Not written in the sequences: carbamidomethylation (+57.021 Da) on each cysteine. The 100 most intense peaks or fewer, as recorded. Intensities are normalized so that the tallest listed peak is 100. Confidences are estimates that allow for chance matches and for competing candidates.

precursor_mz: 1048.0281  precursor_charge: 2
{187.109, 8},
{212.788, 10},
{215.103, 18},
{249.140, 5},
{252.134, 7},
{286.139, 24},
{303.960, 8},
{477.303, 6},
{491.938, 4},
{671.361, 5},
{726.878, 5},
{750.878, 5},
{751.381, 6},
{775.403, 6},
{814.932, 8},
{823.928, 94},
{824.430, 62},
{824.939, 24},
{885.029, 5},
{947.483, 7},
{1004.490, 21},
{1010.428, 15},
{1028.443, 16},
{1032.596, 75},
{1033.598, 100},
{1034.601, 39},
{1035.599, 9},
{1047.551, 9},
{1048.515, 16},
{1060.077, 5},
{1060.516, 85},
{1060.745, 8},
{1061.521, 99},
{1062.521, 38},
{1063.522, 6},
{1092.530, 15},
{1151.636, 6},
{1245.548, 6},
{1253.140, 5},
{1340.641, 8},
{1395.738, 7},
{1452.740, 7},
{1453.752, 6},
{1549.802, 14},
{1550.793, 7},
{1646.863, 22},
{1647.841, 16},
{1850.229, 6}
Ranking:
* DVAYPPGPPSNAHVTDTTKK, 90%
Bond coverage: 7 of 19; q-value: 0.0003; Protein: Titin (Ttn, A2ASS6); Location: 22457-22476; Taxon: Mus musculus
Fragment annotation: 823.928 = y16²⁺ | 824.430 = y16²⁺ iso1 | 824.939 = y16²⁺ iso2 | 286.139 = b3 | 1646.863 = y16 | 215.103 = b2 | 1549.802 = y15 | 187.109 = a2 | 814.932 = y16-H2O²⁺ | 1550.793 = y15 iso1 | 1395.738 = y13 | 252.134 = internal-PPG | 1452.740 = y14 | 775.403 = y15²⁺ | 477.303 = y4 | 1453.752 = y14 iso1 | 726.878 = y14²⁺

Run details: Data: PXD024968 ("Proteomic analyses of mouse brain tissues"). The sample analysed here came from Mus musculus. Proteins were digested with trypsin. Fragmentation was carried out by HCD, with Q Exactive HF as the instrument.